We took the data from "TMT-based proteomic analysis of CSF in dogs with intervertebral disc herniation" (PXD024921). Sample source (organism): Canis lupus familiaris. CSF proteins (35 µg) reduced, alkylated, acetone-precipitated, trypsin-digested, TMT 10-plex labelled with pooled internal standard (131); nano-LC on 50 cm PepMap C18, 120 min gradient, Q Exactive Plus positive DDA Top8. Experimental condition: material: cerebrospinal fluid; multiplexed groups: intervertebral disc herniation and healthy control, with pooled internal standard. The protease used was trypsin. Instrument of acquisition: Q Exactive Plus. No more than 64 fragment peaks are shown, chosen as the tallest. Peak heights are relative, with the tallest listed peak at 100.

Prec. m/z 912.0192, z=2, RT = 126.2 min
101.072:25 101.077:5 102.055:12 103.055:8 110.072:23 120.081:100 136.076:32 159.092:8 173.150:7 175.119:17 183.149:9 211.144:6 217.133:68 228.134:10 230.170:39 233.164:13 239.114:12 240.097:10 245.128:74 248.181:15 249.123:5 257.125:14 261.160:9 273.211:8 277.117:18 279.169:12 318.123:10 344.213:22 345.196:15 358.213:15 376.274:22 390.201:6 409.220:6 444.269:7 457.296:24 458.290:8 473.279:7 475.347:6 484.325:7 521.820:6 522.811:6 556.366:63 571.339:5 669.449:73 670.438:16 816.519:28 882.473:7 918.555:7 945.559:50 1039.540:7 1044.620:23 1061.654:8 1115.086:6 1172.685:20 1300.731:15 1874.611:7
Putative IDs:
- [TMT6plex]-NLVIFEVQQPFLF	0.99
Explained intensity: 68%; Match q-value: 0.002; From protein: Serpin family G member 1 (SERPING1, A0A8P0NZC4); Taxon: Canis lupus; Precursor neutral mass: 1822.024 Da; Residues whose order the peaks leave open: P10-F11, L12-F13
Ions assigned: 101.072 is immonium Q, 102.055 is immonium E, 120.081 is immonium F, 217.133 is internal PF-CO, 228.134 is internal VQ, 230.170 is tag ion, 245.128 is internal PF, 249.123 is internal FE-CO, 257.125 is internal QQ, 261.160 is y2-H2O, 277.117 is internal FE, 279.169 is y2, 344.213 is b1, 358.213 is internal PFL, 390.201 is internal IFE, 457.296 is b2, 556.366 is b3, 669.449 is b4, 816.519 is b5, 945.559 is b6, 1044.620 is b7, 1172.685 is b8, 1300.731 is b9